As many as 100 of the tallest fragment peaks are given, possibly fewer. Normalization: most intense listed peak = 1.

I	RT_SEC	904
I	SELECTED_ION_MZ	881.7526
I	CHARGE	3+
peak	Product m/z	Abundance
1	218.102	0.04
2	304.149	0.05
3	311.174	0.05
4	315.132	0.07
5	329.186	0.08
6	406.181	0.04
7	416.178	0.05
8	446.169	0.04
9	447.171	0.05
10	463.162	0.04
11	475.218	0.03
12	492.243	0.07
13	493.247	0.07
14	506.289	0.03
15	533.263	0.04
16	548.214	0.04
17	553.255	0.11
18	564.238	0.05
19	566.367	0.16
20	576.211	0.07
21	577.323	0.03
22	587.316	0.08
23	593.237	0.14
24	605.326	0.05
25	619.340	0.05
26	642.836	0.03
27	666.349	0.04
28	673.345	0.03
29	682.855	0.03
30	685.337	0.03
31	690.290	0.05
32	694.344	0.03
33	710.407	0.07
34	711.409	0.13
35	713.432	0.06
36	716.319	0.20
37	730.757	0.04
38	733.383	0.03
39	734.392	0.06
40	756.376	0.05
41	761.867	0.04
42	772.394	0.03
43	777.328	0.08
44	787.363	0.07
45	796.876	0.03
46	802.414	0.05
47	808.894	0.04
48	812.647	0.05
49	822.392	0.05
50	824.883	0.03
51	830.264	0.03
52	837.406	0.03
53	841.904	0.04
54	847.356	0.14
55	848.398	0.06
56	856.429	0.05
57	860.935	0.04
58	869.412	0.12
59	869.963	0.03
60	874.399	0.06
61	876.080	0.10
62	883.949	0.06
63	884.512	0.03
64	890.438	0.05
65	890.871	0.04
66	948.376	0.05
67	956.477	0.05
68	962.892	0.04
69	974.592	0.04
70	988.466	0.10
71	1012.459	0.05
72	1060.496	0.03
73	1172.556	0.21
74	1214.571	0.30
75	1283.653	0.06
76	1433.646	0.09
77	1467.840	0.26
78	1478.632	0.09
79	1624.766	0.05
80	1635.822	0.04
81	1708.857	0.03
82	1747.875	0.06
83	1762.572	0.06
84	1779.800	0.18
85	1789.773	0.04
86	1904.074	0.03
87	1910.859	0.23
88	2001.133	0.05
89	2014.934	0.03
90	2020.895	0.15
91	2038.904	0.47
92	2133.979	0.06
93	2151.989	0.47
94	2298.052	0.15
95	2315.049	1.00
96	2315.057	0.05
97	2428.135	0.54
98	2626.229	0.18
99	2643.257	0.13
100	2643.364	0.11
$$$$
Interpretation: NTLYLQM[+15.9949]SSLKSEDTALYYC[+57.0215]AR
Confidence: 90%
Other possibilities: none found
Modifications: oxidation on M7 and carbamidomethylation on C20
Molecular formula: C114H179N29O39S2
Calculated mass: 2642.2356 Da
Intensity explained: 33%
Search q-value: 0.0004
Order not fixed by the main ion series: N1-T2, M7-E13, D14-L17, C20-R22
What each peak is:
y20: 2428.14
y17: 2038.90
y18: 2151.99
y20^2+: 1214.57
y16: 1910.86
y17-18: 2020.90
y19-17: 2298.05
precursor-17^3+: 876.08
b5-18: 587.32
b3: 329.19
b4: 492.24
y18-18: 2133.98
b3-18: 311.17
b5: 605.33
b13^2+: 756.38
b17^2+: 956.48
y19: 2315.06
y3: 406.18
b4-17: 475.22
b6: 733.38

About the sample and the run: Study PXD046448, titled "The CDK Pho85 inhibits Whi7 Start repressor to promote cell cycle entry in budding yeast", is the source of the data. The sample material stems from Saccharomyces cerevisiae. Recorded for this sample: genotype: wild type. The protease used was trypsin.